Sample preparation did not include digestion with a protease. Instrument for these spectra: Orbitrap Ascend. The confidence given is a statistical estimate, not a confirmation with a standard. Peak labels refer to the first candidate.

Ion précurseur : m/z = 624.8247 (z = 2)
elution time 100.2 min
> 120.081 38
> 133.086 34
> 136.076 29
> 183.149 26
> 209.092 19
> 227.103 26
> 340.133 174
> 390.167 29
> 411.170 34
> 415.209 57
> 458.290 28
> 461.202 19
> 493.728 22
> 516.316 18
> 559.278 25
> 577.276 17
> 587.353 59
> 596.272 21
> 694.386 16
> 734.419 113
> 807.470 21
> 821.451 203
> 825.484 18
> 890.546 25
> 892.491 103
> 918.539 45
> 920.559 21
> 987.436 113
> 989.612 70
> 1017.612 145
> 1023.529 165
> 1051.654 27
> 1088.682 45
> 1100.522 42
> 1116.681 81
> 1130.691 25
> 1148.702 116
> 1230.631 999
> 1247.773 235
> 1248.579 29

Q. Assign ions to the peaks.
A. 516.316: y4, 587.353: y5 +A, 734.419: y6 +F, 821.451: y7 +S, 892.491: y8 +A, 1023.529: y9 +M, 559.278: b10 2+, 209.092: b2-NH3, 340.133: b3-NH3, 411.170: b4-NH3, 987.436: b9-NH3, 493.728: b9-H2O 2+, 1100.522: b10-NH3, 120.081: F immonium

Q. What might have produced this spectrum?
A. QPMASFARDLL
Estimated confidence: 99%
Also possible: none in contention
Likely co-fragmented peptide: VPLLKTLDHVL [z=2] - 825.484: y7, 1017.612: b9, 1051.654: y9, 1116.681: b10, 1148.702: y10